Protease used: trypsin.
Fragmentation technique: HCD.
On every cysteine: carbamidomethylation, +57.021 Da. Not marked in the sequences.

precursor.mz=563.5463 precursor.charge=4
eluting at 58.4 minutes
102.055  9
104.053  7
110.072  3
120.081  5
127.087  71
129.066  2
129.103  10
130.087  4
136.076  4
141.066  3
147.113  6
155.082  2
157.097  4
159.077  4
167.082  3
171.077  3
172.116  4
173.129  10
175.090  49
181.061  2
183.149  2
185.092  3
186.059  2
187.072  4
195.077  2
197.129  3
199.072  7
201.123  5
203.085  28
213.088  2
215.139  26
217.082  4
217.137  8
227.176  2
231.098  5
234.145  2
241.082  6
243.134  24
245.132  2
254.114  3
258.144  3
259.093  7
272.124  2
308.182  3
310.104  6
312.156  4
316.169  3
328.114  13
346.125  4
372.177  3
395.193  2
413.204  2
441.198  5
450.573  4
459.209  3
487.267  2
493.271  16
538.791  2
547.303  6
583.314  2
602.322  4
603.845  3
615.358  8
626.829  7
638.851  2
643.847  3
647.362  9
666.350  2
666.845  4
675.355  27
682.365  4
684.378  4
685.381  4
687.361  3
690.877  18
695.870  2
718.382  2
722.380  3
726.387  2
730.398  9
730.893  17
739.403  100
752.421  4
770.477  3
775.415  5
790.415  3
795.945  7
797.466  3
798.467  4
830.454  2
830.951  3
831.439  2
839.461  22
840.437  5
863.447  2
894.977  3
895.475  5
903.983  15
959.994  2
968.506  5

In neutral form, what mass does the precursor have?
Applying (m/z − 1.00728) × 4 yields 2250.156 Da.

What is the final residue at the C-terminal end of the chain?
K (lysine).

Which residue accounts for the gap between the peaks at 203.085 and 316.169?
The spacing comes out at 113.084. That corresponds to leucine or isoleucine (L/I), residue mass 113.084.

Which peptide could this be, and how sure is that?
- AMLEESLPSSLGQRHPSRQK (99%)

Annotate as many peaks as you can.
ion	m/z
y13++	739.403
a2	175.090
b2	203.085
int(LE-CO)	215.139
int(LE)	243.134
y15++	839.461
y12++	690.877
y13-NH3++	730.893
y13+++	493.271
y16++	903.983
int(EES-H2O)	328.114
int(SL-CO)	173.129
y1-H2O	129.103
immonium E	102.055
y13-H2O++	730.398
y11++	647.362
int(ML-CO)	217.137
y5	615.358
int(ES-H2O)	199.072
immonium M	104.053
int(EE)	259.093
y14++	795.945
y1	147.113
int(EE-H2O)	241.082
y9++	547.303
int(EE-CO)	231.098
int(SL)	201.123
y17++	968.506
y16-NH3++	895.475
int(ES)	217.082
y6	752.421
int(EES)	346.125
int(PS-CO)	157.097
y1-NH3	130.087
y12-NH3++	682.365
y16-H2O++	894.977
int(PS)	185.092
y15-NH3++	830.951
y10++	603.845
b3	316.169
int(LEE)	372.177
y5++	308.182
int(PSS-H2O)	254.114
int(PS-H2O)	167.082
y2-NH3	258.144
int(LEES)	459.209
immonium H	110.072
int(ML)	245.132
y17-NH3++	959.994
int(PSS)	272.124
y9-NH3++	538.791
y11-NH3++	638.851
y15-H2O++	830.454

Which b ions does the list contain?
b2 and b3.

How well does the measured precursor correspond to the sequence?
By calculation the m/z is 563.5458, which means an error of +1.0 ppm.

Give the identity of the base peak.
m/z 739.403 is assigned as y13++, that is, the last 13 residues (PSSLGQRHPSRQK), charge 2+.

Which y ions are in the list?
y1, y5, y6, y9, y10, y11, y12, y13, y14, y15, y16 and y17.